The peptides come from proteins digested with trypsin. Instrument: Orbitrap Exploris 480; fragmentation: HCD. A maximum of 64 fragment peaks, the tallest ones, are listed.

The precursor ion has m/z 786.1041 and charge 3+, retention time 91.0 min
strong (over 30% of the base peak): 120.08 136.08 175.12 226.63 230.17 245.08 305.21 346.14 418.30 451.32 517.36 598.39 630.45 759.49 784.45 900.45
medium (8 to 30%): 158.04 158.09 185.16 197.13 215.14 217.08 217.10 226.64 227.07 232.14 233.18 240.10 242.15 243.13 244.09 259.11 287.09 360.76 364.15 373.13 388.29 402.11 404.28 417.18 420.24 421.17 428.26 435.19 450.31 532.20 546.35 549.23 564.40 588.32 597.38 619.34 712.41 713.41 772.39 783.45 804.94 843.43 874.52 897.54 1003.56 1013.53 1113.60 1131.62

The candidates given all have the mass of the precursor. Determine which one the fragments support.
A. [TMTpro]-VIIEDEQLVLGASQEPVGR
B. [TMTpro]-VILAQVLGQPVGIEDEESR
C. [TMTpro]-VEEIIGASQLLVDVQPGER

A: [TMTpro]-VIIEDEQLVLGASQEPVGR.

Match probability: 0.99
Explained peaks: 175.12: y1, 900.45: y9, 630.45: b3, 517.36: b2, 305.21: whole tag, 759.49: b4, 874.52: b5, 1013.53: y10, 1003.56: b6, 428.26: y4, 404.28: b1, 1131.62: b7, 158.09: y1-NH3, 232.14: y2, 843.43: y8, 772.39: y7, 1113.60: b7-H2O, 242.15: int(LGA), 373.13: int(DEQ)